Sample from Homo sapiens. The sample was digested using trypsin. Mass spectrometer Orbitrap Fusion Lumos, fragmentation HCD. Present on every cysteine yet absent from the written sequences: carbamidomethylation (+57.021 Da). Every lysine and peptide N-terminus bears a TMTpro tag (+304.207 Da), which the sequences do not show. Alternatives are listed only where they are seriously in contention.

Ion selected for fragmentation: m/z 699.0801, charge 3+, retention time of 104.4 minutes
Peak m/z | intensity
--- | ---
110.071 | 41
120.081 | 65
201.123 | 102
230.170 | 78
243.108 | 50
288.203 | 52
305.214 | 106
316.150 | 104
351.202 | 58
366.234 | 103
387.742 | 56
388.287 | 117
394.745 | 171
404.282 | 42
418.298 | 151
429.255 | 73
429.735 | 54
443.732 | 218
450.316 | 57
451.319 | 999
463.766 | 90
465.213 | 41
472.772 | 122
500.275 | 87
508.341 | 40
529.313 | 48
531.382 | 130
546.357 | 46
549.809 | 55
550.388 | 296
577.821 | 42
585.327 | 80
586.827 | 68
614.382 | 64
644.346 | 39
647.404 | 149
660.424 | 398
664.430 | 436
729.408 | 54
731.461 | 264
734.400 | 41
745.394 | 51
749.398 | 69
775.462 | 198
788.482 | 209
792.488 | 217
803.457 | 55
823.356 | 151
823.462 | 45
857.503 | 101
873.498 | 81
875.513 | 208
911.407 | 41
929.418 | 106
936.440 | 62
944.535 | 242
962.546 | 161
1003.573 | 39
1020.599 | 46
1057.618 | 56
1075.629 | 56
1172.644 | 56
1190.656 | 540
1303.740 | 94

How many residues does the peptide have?
Length: 14 residues.

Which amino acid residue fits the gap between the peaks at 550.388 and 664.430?
The distance between the peaks is 114.042, which fits the residue mass of asparagine (N), 114.043.

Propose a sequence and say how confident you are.
LLEAGSSLDIQNVK
Conf.: 99%

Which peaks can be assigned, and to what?
201.123 → int(SL)
243.108 → int(QN)
305.214 → whole tag
316.150 → int(SLD)
418.298 → b1
451.319 → y1
531.382 → b2
550.388 → y2
647.404 → y3-NH3
660.424 → b3
664.430 → y3
731.461 → b4
775.462 → y4-NH3
788.482 → b5
792.488 → y4
857.503 → b6-H2O
875.513 → b6
944.535 → b7-H2O
962.546 → b7
1003.573 → y6-NH3
1020.599 → y6
1057.618 → b8-H2O
1075.629 → b8
1172.644 → b9-H2O
1190.656 → b9
1303.740 → b10

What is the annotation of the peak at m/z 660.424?
For m/z 660.424, the assignment is b3: the first 3 residues (LLE), charge 1+.

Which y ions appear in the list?
y1, y2, y3, y4 and y6.

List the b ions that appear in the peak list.
b1, b2, b3, b4, b5, b6, b7, b8, b9 and b10.